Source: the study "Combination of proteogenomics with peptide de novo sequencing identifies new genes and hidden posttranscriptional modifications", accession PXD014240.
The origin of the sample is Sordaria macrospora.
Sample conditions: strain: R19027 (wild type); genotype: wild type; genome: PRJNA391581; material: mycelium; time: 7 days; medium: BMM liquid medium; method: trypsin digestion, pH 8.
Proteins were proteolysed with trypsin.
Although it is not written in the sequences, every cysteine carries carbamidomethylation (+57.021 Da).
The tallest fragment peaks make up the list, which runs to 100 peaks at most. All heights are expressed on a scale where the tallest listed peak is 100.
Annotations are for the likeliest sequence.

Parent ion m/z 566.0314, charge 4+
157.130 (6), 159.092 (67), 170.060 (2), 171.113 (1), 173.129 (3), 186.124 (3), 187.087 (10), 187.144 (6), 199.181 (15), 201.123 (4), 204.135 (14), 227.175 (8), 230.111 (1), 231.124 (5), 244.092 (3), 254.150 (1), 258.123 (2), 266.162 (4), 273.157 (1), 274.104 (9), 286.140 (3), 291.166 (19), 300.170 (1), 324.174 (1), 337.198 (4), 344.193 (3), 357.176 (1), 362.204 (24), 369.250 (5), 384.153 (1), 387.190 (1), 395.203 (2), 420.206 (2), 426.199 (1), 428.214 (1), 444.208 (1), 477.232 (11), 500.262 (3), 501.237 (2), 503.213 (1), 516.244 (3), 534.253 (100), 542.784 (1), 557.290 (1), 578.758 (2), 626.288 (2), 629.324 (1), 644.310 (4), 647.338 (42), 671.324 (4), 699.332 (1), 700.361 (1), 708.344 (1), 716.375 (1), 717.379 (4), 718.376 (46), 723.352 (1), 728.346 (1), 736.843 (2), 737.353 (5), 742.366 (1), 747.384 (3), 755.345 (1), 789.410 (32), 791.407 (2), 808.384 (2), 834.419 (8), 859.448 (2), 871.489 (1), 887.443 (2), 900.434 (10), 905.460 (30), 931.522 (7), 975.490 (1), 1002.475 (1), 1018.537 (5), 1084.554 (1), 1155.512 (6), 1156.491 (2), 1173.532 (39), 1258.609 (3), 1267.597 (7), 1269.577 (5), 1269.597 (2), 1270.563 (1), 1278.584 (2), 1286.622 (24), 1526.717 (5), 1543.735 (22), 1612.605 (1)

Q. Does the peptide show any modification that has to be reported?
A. No, there is none to report.

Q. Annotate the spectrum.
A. y2 = 204.135, y3 = 291.166, y4 = 362.204, y5 = 477.232, y6 = 534.253, y7 = 647.338, y7++ = 324.174, y8 = 718.376, y9 = 789.410, y9++ = 395.203, y10 = 975.490, b2 = 266.162, b3 = 337.198, b4 = 500.262, b5 = 557.290, b6 = 671.324, b8 = 900.434, b11 = 1173.532, b12 = 1286.622, b13++ = 736.843, b14 = 1543.735, y2-H2O = 186.124, y3-H2O = 273.157, y4-H2O = 344.193, y5-H2O++ = 230.111, y6-H2O = 516.244, y7-H2O = 629.324, y8-H2O = 700.361, b7-NH3 = 755.345, b11-H2O = 1155.512, b11-NH3 = 1156.491, b11-NH3++ = 578.758, b12-NH3 = 1269.577, b13-NH3++ = 728.346, b14-NH3 = 1526.717, int(LG) = 171.113, int(GDA) = 244.092, int(WA) = 258.123, int(TGD) = 274.104, int(GDL) = 286.140, int(LW) = 300.170, int(ALGD) = 357.176, int(TGDL) = 387.190, immonium W = 159.092

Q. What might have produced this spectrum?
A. KHAYGNTQTGDLWAALGDASGK
Confidence in the match: 0.99

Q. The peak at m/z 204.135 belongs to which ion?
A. That's y2 at m/z 204.135, in other words the last 2 residues (GK), charge 1+.

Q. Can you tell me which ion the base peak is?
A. m/z 534.253 is assigned as y6, that is, the last 6 residues (GDASGK), charge 1+.

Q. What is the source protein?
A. Aminopeptidase (SMACR_00380, A0A8S8ZP02), residues 528 to 549.

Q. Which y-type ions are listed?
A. y2, y3, y4, y5, y6, y7, y8, y9 and y10.